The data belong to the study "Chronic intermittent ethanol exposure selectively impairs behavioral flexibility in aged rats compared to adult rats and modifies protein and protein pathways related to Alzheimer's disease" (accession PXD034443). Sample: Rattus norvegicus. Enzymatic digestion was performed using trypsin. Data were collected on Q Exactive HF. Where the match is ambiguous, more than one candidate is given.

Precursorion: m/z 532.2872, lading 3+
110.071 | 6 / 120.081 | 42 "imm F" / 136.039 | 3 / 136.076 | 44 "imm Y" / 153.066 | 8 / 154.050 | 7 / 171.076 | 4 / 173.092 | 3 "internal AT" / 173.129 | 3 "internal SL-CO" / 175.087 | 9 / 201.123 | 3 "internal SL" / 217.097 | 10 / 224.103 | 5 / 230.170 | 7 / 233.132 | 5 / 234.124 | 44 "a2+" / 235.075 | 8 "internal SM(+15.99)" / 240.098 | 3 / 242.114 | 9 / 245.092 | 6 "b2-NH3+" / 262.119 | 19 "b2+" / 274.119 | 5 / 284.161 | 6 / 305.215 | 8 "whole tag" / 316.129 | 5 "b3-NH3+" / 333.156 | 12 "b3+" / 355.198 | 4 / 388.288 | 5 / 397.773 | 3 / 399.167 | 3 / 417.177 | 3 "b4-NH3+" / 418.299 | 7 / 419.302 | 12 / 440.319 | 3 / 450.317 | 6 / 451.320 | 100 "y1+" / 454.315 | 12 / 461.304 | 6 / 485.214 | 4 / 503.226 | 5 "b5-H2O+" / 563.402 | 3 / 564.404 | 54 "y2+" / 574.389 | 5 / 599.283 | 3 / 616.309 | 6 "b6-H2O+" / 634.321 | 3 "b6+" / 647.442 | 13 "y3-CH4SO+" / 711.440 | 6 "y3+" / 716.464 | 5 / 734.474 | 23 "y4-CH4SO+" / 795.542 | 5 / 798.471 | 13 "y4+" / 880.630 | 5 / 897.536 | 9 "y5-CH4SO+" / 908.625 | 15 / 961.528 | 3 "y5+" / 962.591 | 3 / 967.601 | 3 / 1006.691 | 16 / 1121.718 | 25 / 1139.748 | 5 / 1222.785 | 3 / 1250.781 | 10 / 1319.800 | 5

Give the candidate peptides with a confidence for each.
NFATSLYSM(+15.99)IK(+304.21) [high]

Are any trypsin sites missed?
None.

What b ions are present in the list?
b2, b3 and b6.

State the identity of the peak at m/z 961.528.
The peak at m/z 961.528 comes from y5+, that is, the last 5 residues (YSMIK), charge 1+.